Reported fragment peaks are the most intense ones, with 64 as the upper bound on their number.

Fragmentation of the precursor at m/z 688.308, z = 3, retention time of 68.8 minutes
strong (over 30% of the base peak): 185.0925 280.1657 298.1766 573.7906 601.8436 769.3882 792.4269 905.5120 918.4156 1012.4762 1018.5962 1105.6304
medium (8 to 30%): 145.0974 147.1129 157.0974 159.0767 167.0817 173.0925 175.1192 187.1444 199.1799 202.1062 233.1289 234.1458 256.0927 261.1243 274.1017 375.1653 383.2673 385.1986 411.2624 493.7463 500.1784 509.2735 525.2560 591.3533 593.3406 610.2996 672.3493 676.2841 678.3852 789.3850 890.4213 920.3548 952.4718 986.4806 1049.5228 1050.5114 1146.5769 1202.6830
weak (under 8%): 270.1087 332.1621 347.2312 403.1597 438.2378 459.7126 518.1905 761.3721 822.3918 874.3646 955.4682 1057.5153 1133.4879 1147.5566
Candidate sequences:
1. EGSFPGDM[Oxidation]TLGGEPYAW[Trp->Kynurenin]TK (outside chance)
2. EGSFP[Oxidation]GDMTLGGEPYAW[Trp->Kynurenin]TK (outside chance)
Localization is not certain.
Explained peaks (best match): y(6) at 769.3882, y(9) at 1012.4762, y(6)²⁺ at 385.1986, y(1) at 147.1129, y(4) at 509.2735, a(2) at 159.0767, b(3)-H2O at 256.0927, b(9)-H2O at 920.3548, b(3) at 274.1017, y(3) at 438.2378, b(4)-H2O at 403.1597, y(8) at 955.4682, b(9)-CH4SO at 874.3646

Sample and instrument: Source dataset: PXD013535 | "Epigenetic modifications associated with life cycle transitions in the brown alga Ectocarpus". Origin (species): Ectocarpus siliculosus. Conditions of this sample: strain: Ec32; material: histones from isolated nuclei; extract: acid-extracted histones, SDS-PAGE gel band, protease digest. Protease used: trypsin. Fragmentation by HCD; spectra measured on Q Exactive HF-X.